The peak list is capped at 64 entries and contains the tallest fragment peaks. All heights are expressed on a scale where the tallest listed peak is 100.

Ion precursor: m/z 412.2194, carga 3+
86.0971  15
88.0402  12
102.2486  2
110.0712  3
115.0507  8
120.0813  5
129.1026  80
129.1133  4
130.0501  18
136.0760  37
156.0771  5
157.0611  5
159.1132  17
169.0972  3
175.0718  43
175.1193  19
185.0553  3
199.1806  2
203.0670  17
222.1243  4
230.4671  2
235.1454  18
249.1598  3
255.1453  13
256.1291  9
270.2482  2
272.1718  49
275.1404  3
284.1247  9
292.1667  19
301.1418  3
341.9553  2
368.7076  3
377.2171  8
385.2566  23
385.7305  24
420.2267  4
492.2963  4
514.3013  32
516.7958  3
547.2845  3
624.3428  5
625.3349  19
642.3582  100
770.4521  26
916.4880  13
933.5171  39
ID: DSVYKQELPR, firm, 99%
Calculated mass: 1233.6354 Da | Share of listed intensity explained: 73% | Backbone bonds with an ion: 8 of 9 | Measured neutral mass: 1233.636 Da | Order not shown by the fragments: D1-S2
Fragment assignments:
175.1193: y1
272.1718: y2
385.2566: y3
514.3013: y4
642.3582: y5
770.4521: y6
385.7305: y6++
933.5171: y7
516.7958: y8++
203.0670: b2
255.1453: y2-NH3
624.3428: y5-H2O
625.3349: y5-NH3
377.2171: y6-NH3++
916.4880: y7-NH3
185.0553: b2-H2O
284.1247: b3-H2O
88.0402: a1
175.0718: a2
292.1667: int. YK
420.2267: int. YKQ
86.0971: immonium L/I
129.1133: immonium R
136.0760: immonium Y

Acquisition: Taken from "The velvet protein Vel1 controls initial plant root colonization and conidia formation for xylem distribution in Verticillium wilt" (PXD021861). The sample was prepared from Verticillium dahliae JR2. The sample: strain: JR2; material: mycelium; medium: potato dextrose medium; time: 72 h growth; extract: GFP-Trap affinity pull-down. Protease for the digest: trypsin. Spectra were acquired on Q Exactive HF. Fragment peaks have been charge-reduced to 1+ wherever their charge could be determined.